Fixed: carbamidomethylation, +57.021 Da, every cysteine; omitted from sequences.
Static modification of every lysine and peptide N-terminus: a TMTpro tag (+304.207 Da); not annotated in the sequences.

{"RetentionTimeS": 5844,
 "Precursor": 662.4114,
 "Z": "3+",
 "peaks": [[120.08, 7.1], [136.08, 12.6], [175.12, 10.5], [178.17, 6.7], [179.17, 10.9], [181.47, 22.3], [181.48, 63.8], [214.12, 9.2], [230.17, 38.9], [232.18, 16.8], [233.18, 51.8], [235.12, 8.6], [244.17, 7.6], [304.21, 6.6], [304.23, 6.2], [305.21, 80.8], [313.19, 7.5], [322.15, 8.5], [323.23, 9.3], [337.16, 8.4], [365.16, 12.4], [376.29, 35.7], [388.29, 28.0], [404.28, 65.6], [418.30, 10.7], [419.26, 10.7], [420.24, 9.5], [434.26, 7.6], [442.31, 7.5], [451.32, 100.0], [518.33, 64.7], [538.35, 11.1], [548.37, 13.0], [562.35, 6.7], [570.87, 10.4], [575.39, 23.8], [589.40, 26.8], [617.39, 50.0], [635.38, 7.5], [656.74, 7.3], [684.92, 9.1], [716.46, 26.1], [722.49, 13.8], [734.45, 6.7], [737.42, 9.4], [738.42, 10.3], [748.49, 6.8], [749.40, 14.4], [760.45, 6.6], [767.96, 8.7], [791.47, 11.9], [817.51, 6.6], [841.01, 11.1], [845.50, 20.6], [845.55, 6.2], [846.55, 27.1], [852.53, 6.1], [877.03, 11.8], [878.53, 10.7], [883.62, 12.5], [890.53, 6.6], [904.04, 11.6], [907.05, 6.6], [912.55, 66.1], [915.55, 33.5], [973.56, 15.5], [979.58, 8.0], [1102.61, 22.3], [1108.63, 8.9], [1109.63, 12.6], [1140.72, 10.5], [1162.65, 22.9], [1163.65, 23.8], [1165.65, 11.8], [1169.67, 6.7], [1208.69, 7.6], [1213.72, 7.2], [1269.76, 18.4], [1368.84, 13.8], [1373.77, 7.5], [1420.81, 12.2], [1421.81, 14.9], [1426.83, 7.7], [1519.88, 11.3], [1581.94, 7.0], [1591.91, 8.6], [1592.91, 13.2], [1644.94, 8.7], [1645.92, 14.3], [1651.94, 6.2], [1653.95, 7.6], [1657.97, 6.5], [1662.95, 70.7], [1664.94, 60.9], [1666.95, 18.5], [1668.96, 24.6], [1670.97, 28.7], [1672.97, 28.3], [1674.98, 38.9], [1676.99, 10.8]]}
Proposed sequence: ALQDIQKEK
Estimated confidence: 0.75
Next best: other (0.25)
Ion assignments: 451.32 (y1), 1140.72 (y4), 570.87 (y4^2), 1368.84 (y6), 684.92 (y6^2), 617.39 (b3), 845.50 (b5), 973.56 (b6), 767.96 (b8^2), 562.35 (y2-H2O), 589.40 (a3), 817.51 (a5), 656.74 (precursor-NH3^3), 305.21 (whole tag)

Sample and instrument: Species listed for the study: Homo sapiens and Mus musculus. Conditions of this sample: run type: fraction series; material: hippocampus; tmt channels: wild type and Crbn knockout mice (4 each); fraction: 10. The peptides come from proteins digested with trypsin. Instrument = Orbitrap Eclipse; fragmentation = HCD.